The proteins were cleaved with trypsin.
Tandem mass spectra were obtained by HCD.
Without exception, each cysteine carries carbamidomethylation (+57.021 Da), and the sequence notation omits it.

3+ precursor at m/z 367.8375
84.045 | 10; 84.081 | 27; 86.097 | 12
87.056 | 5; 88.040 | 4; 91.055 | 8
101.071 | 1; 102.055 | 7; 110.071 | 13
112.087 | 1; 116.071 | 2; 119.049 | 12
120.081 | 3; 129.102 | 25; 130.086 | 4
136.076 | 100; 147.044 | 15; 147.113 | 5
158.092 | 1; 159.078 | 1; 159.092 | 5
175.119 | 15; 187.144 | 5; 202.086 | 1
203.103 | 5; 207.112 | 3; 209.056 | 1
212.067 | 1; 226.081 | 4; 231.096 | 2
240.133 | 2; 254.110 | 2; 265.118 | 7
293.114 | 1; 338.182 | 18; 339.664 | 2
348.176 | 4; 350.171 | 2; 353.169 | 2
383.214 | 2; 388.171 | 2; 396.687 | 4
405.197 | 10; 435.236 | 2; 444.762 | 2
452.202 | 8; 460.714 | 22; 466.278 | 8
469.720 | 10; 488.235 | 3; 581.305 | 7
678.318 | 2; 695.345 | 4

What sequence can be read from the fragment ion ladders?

Precursor: m/z 367.8375; charge: 3+; neutral mass: 1100.491 Da.

From a start of water plus a proton (19.018), the y ions read from the C-terminal end:
y1 175.119: +156.101 = R
y2 338.182: +163.063 = Y
y3 466.278: +128.096 = K
y4 581.305: +115.027 = D
y5 695.345: +114.040 = N
Gap from the last y ion to MH+: 406.15 = a gap (residues unknown)

These singly charged ions give only part of the sequence: <gap 406.15>NDKYR.

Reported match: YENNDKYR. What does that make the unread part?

406.15 = YEN (calculated 406.149)
Whole peptide: calculated 1100.489 Da, measured 1100.491.

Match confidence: confident
Annotated peaks: 175.12 is y1; 338.18 is y2; 466.28 is y3; 581.31 is y4; 695.35 is y5; 348.18 is y5^2+; 405.20 is y6^2+; 469.72 is y7^2+; 293.11 is b2; 158.09 is y1-17; 678.32 is y5-17; 339.66 is y5-17^2+; 396.69 is y6-17^2+; 460.71 is y7-18^2+; 265.12 is a2; 84.05 is immonium E-18; 84.08 is immonium K-17; 87.06 is immonium N; 88.04 is immonium D; 102.06 is immonium E; 112.09 is immonium R-17; 136.08 is immonium Y